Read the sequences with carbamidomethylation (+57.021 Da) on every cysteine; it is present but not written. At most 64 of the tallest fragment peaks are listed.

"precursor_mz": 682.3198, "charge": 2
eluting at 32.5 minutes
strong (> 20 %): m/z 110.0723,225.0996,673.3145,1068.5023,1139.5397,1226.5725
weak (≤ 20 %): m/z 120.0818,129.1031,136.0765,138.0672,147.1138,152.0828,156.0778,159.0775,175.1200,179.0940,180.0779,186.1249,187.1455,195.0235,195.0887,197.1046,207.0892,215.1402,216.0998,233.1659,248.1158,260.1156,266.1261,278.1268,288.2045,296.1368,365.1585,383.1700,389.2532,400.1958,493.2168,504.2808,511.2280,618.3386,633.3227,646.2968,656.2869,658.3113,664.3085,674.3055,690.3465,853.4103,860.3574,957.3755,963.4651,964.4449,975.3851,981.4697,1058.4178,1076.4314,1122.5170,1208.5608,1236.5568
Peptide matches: {"HSASQYGQ[Deamidated]DTIR": "99%"}
Modified residues: deamidation on Q8; Elemental formula: C56H86N18O22; Precursor error: +6.3 ppm; Observed mass: 1362.625 Da
Assignments: 110.0723 -> imm. H | 136.0765 -> imm. Y | 159.0775 -> int SA | 175.1200 -> y1 | 187.1455 -> int TI-CO | 197.1046 -> a2 | 207.0892 -> b2-H2O | 215.1402 -> int TI | 216.0998 -> int SQ | 225.0996 -> b2 | 278.1268 -> b3-H2O | 288.2045 -> y2 | 296.1368 -> b3 | 365.1585 -> b4-H2O | 383.1700 -> b4 | 389.2532 -> y3 | 493.2168 -> b5-H2O | 504.2808 -> y4 | 511.2280 -> b5 | 633.3227 -> y5 | 656.2869 -> b6-H2O | 673.3145 -> precursor-H2O++ | 690.3465 -> y6 | 853.4103 -> y7 | 860.3574 -> b8 | 957.3755 -> b9-H2O | 963.4651 -> y8-H2O | 964.4449 -> y8-NH3 | 975.3851 -> b9 | 981.4697 -> y8 | 1058.4178 -> b10-H2O | 1068.5023 -> y9 | 1076.4314 -> b10 | 1122.5170 -> y10-NH3 | 1139.5397 -> y10 | 1208.5608 -> y11-H2O | 1226.5725 -> y11

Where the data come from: The sample is from Homo sapiens. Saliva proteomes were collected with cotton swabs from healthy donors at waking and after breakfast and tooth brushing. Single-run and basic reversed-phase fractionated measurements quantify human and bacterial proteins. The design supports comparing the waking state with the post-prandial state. Sample details: material: saliva; clinical group: healthy; fraction: 1. enzyme=trypsin. Fragmentation method: HCD.